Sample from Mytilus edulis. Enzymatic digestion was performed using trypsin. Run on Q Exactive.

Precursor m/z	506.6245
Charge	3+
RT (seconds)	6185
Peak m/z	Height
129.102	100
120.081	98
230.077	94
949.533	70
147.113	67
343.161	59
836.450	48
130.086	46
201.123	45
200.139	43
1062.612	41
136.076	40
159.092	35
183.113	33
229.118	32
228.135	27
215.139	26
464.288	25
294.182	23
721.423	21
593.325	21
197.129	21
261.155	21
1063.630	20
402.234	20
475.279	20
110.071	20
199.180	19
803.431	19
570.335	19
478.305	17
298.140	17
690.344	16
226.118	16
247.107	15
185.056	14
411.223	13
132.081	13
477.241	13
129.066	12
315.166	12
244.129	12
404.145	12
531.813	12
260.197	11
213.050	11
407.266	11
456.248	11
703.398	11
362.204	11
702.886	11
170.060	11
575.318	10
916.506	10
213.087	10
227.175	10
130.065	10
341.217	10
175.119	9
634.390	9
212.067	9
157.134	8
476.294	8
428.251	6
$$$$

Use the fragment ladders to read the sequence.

The precursor is at m/z 506.6245, its charge is 3+, and its neutral mass is 1516.852 Da.

We read the y series from the C-terminus, starting from water plus a proton (19.018):
y1 147.113: +128.095 = K
y2 260.197: +113.084 = L/I
y3 407.266: +147.069 = F
y4 464.288: +57.022 = G
y5 593.325: +129.037 = E
y6 721.423: +128.098 = K
y7 836.450: +115.027 = D
y8 949.533: +113.083 = L/I
y9 1062.612: +113.079 = L/I
Intact peptide (MH+) less the final y ion: 455.25 = a gap (residues unknown)

Series: b; read from: N-terminus; start: a proton (1.007):
b2 229.118: +228.111 = maybe D + L/I, or E + V, or M + P; order not shown
b3 343.161: +114.043 = N
b4 456.248: +113.087 = L/I

Sequence with mass gaps: <gap 228.111>NLLLDKEGFLK. Any L could be I.

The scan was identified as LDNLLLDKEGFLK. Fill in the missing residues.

- LD: calculated 228.111, observed 228.111
The peptide's calculated mass is 1516.850 Da.

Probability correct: 0.99
Fragment matches:
129.102,y1-18
120.081,Imm-F
230.077,int(DN)
949.533,y8
147.113,y1
343.161,b3
836.450,y7
130.086,y1-17
201.123,a2
200.139,int(NL-28)
1062.612,y9
229.118,b2
228.135,int(NL)
464.288,y4
721.423,y6
593.325,y5
199.180,int(LL-28)
315.166,a3
244.129,int(DK)
531.813,y9^2
260.197,y2
407.266,y3
456.248,b4
702.886,y12^2
575.318,y5-18
227.175,int(LL)
341.217,int(NLL)
428.251,a4